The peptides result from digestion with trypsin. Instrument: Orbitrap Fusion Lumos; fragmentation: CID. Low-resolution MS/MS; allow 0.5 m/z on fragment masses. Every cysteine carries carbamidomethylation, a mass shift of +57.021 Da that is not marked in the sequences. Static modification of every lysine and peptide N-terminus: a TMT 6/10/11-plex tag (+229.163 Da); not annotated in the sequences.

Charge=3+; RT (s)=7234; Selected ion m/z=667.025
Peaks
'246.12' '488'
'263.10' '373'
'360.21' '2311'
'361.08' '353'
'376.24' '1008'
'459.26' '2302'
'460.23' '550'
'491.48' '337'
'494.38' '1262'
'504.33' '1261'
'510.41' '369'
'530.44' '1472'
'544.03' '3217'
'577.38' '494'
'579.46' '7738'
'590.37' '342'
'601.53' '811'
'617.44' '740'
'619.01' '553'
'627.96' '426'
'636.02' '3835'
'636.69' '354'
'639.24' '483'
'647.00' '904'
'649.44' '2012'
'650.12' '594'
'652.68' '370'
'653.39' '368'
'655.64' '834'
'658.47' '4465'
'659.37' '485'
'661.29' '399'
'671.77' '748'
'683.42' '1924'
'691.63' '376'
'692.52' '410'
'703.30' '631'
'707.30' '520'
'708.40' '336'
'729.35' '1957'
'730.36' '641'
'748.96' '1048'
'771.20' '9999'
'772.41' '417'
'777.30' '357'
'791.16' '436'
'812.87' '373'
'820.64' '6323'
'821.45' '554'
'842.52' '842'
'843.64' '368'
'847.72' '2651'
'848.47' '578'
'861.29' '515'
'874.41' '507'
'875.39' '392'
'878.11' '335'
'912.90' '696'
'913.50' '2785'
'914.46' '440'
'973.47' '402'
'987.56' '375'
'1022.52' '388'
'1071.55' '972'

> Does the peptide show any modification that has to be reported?
No reportable modification.

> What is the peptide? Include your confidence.
EEDAAELVALAQAVNAR
Conf.: almost certain

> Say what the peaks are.
y2 at 246.12 | y3 at 360.21 | y3+i at 361.08 | y4 at 459.26 | b7^2 at 494.38 | y5 at 530.44 | b8^2 at 544.03 | b9^2 at 579.46 | y12^2 at 627.96 | b10^2 at 636.02 | y6 at 658.47 | y6+i at 659.37 | y7 at 729.35 | y7+i at 730.36 | b13^2 at 771.20 | b14^2 at 820.64 | y8 at 842.52 | y8+i at 843.64 | b6 at 874.41 | y9 at 913.50 | y9+i at 914.46 | b7 at 987.56

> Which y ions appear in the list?
y2, y3, y4, y5, y6, y7, y8, y9 and y12.

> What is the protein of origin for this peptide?
Ubiquitin-like modifier-activating enzyme 1 (UBA1, P22314), residues 352 to 368.

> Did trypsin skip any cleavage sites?
Missed cleavages: none.